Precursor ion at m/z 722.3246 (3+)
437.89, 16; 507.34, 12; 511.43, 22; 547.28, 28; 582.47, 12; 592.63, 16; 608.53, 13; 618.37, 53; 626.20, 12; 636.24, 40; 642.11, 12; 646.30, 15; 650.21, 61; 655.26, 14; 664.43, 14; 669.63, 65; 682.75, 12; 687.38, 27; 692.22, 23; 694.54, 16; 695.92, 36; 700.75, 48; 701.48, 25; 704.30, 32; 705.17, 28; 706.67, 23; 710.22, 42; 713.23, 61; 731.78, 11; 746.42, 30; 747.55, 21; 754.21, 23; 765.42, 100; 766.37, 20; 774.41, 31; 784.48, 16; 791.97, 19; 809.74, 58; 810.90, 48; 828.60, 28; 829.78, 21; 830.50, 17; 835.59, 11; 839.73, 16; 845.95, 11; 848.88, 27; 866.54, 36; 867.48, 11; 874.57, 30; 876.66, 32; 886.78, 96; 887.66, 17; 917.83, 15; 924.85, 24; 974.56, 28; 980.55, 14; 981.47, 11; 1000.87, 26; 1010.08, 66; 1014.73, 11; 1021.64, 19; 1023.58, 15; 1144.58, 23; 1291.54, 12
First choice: YDDIEETN[Deamidated]YFQQASELAK (highly likely)
Molecular formula: C95H137N21O37; Calculated mass: 2163.9484 Da; Error: +1.6 ppm; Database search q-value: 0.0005; Species: Mus musculus; Precursor neutral mass: 2163.952 Da; Order not shown by the fragments: Y1-D3, N8-Y9, S14-E15
Peak labels: [(765.42, "y13++ or b6"), (886.78, "y15++"), (1010.08, "b17++"), (650.21, "y11++"), (809.74, "b13++"), (618.37, "y6"), (700.75, "y12++"), (710.22, "b11++"), (636.24, "b5"), (866.54, "b7"), (774.41, "b12++"), (874.57, "y8"), (746.42, "y7"), (547.28, "y5"), (974.56, "b16++"), (1144.58, "b9"), (511.43, "y9++"), (1021.64, "y9"), (437.89, "y8++"), (646.30, "b10++"), (917.83, "b15++"), (507.34, "b4"), (1291.54, "b10"), (867.48, "b7 iso1")]

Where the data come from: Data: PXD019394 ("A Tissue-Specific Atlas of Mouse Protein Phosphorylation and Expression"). Species of origin: Mus musculus. Protease used: trypsin. Which instrument and fragmentation? LTQ Orbitrap and CID. Fragments were measured at unit resolution, so match them within 0.5 m/z.